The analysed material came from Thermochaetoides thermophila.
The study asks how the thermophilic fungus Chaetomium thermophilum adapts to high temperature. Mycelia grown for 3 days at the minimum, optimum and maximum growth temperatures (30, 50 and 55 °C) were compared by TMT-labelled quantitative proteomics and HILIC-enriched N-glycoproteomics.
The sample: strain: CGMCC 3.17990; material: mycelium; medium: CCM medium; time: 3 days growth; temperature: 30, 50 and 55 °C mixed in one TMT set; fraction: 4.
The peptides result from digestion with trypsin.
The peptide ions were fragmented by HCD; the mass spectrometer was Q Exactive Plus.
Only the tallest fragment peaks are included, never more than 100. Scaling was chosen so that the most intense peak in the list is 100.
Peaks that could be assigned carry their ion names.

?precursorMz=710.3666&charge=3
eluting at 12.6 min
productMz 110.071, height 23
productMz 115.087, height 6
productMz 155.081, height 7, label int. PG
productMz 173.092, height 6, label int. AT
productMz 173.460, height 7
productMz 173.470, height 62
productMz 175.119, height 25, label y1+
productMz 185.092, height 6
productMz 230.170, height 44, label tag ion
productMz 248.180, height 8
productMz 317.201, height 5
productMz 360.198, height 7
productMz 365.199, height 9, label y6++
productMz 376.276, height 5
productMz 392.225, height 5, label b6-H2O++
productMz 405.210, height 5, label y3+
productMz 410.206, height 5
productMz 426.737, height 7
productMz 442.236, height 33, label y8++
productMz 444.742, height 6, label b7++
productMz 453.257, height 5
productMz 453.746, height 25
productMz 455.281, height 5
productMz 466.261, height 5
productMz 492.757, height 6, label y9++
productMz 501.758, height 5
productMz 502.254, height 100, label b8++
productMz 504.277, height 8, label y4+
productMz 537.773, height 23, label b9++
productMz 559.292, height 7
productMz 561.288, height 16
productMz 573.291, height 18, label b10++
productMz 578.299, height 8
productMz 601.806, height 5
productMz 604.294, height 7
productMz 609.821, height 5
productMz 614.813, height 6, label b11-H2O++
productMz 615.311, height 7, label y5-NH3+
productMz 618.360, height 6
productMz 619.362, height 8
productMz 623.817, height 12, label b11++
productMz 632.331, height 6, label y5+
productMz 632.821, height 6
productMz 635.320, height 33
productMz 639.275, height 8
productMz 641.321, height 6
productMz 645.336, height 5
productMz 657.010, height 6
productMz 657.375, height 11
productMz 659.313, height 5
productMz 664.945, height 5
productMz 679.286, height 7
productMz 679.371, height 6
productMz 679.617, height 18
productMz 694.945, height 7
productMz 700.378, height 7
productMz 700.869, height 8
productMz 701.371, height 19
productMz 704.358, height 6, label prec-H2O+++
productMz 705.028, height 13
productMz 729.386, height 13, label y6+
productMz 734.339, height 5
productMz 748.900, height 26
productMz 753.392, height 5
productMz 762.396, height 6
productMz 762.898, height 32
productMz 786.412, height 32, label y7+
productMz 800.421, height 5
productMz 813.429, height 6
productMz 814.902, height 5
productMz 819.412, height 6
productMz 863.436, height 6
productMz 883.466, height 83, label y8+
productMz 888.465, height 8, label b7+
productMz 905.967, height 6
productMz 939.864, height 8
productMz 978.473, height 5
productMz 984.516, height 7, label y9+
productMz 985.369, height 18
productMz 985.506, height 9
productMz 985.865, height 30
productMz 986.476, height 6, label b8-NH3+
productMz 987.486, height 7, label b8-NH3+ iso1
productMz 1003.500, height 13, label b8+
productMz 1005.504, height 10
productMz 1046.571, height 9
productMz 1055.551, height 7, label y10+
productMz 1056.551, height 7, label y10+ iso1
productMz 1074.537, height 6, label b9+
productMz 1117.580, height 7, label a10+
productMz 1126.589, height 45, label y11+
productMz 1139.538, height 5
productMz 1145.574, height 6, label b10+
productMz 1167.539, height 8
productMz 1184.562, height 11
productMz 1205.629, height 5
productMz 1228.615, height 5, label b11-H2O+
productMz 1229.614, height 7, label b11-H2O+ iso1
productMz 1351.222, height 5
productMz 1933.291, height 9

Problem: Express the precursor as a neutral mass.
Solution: 2128.078 Da, where the mass equals 3 times (m/z − 1.00728).

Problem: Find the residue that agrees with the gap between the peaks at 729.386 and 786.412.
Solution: The residue matching the gap of 57.026 is glycine (G), residue mass 57.021.

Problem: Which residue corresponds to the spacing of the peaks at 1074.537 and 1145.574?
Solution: The two peaks differ by 71.037; this matches alanine (A), residue mass 71.037.

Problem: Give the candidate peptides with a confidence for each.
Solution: [TMT6plex]-RPGSSSSN[Deamidated]AATPGPQVTER
Estimated confidence: 99%
Alternatives: n/a

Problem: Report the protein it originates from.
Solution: Uncharacterized protein (CTHT_0017100, G0S2G0, Chaetomium thermophilum), residues 604 to 622.

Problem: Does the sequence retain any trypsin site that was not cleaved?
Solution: No missed cleavages.

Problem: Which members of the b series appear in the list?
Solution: b7, b8, b9, b10 and b11.

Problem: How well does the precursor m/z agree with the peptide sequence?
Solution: The m/z should be 710.3643 in theory, so the error is +3.2 ppm.